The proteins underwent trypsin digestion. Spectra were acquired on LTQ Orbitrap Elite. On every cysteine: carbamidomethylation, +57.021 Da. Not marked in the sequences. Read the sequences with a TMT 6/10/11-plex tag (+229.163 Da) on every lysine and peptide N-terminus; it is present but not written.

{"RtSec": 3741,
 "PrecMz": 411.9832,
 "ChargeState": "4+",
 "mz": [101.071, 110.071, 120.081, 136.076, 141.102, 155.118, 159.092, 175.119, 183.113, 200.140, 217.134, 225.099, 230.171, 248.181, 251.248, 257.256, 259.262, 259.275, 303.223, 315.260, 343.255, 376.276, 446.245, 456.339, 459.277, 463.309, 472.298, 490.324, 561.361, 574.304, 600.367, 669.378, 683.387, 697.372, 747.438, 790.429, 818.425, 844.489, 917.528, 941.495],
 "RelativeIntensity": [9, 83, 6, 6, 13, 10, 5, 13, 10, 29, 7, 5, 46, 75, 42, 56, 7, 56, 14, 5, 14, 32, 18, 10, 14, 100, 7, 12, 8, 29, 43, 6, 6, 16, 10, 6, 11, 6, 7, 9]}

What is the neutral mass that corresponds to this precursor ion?
1643.904 Da. Working: subtract the proton mass 1.00728 from the m/z, then multiply by 4.

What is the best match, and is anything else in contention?
NIDTQPFHSK
Conf.: near certain, 98%
Could also be: none in contention

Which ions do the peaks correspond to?
101.07 [imm. Q], 110.07 [imm. H], 120.08 [imm. F], 230.17 [intact tag], 376.28 [y1], 463.31 [y2], 600.37 [y3], 747.44 [y4], 844.49 [y5]

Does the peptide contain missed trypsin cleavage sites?
Missed cleavages: none.

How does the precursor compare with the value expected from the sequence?
The calculated m/z equals 411.9832; accordingly, the error equals 0.0 ppm.

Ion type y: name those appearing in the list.
y1, y2, y3, y4 and y5.

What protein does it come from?
SCO-spondin (MGAL_10B040589, A0A8B6DPQ0), residues 695 to 704.